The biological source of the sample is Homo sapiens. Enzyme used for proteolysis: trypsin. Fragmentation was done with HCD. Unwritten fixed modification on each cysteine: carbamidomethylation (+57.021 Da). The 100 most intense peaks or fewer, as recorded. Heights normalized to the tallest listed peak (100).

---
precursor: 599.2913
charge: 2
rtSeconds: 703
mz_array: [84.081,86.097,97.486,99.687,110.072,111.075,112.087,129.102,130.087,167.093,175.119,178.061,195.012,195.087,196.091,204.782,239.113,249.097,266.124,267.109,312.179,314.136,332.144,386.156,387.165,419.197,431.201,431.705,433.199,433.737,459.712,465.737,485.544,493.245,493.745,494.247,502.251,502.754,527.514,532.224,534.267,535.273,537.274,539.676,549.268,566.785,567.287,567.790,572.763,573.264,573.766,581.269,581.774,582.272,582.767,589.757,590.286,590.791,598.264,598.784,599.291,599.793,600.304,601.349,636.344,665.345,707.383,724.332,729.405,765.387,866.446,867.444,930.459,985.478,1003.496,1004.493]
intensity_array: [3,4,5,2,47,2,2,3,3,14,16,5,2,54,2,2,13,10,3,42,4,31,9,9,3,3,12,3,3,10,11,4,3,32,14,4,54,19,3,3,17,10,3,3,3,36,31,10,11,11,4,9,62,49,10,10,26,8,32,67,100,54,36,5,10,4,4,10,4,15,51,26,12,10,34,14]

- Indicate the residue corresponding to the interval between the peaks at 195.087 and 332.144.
  Taking the difference yields 137.057, in agreement with histidine (H), residue mass 137.059.

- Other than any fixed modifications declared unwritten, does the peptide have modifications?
  No, none to report.

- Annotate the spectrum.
  175.119 is y1+ +R | 636.344 is y5+ | 765.387 is y6+ +E | 866.446 is y7+ +T | 1003.496 is y8+ +H | 502.251 is y8++ | 195.087 is b2+ +GH | 332.144 is b3+ +H | 433.199 is b4+ +T | 419.197 is y3-NH3+ | 985.478 is y8-H2O+ | 493.245 is y8-H2O++ | 314.136 is b3-H2O+ | 167.093 is a2+ | 590.286 is p-H2O++ | 599.291 is p++ | 239.113 is int(HT) | 110.072 is Imm-H | 112.087 is Imm-R-NH3 | 111.075 is Imm-H iso1 | 196.091 is b2+ iso1 | 493.745 is y8-H2O++ iso1 | 494.247 is y8-H2O++ iso2 | 502.754 is y8++ iso1 | 590.791 is p-H2O++ iso1 | 599.793 is p++ iso1 | 867.444 is y7+ iso1 | 1004.493 is y8+ iso1

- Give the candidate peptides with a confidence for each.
  1. GHHTETVFNR (high, 99%)

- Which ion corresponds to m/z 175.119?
  m/z 175.119 is labelled y1+, which refers to the last residue (R), charge 1+.

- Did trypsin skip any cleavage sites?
  There are none.

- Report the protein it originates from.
  Chromodomain-helicase-DNA-binding protein 8 (CHD8, Q9HCK8), residues 2395 to 2404.

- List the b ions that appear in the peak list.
  b2, b3 and b4.